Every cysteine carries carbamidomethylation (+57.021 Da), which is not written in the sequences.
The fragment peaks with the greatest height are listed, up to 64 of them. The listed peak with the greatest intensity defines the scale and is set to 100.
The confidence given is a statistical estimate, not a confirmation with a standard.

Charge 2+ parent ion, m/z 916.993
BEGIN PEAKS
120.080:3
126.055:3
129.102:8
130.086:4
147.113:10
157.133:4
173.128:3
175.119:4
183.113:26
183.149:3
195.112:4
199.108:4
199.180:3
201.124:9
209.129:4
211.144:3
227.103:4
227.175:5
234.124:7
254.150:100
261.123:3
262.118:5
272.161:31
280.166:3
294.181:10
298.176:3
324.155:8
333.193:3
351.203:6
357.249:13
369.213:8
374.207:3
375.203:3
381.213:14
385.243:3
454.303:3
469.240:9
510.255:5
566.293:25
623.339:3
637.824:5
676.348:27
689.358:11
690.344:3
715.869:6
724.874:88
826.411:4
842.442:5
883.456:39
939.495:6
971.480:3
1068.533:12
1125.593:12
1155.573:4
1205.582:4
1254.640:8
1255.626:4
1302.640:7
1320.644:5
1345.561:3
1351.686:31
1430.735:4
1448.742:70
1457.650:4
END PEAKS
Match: LSALPPEGGKPYLESFK - secure, 99%
Modified residues: none; Formula: C86H133N19O25; Matched intensity: 82%; Neutral mass: 1831.971 Da
Labelled peaks:
120.08 imm F
129.10 y1-H2O
130.09 y1-NH3
147.11 y1
173.13 a2
183.11 b2-H2O
183.15 int. LP-CO
195.11 int. PP
199.11 int. PE-CO
201.12 b2
211.14 int. LP
227.10 int. PE
254.15 b3-H2O
261.12 int. PY
272.16 b3
294.18 y2
324.16 int. PPE
357.25 a4
369.21 int. SALP
374.21 int. PYL
381.21 y3
385.24 b4
469.24 int. PEGGK
510.26 y4
566.29 int. PPEGGK
623.34 y5
676.35 y12++
715.87 y13-H2O++
724.87 y13++
883.46 y7
1125.59 y10
1254.64 y11
1351.69 y12
1430.74 y13-H2O
1448.74 y13

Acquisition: Organism: Homo sapiens. Recorded for this sample: clinical group: histologically normal; time: adult; material: retina; extract: basic reversed-phase peptide fractionation; method: basic reversed-phase fractionation, LTQ Orbitrap Elite; fraction: 16. Cleaved with trypsin. Fragmentation type: HCD.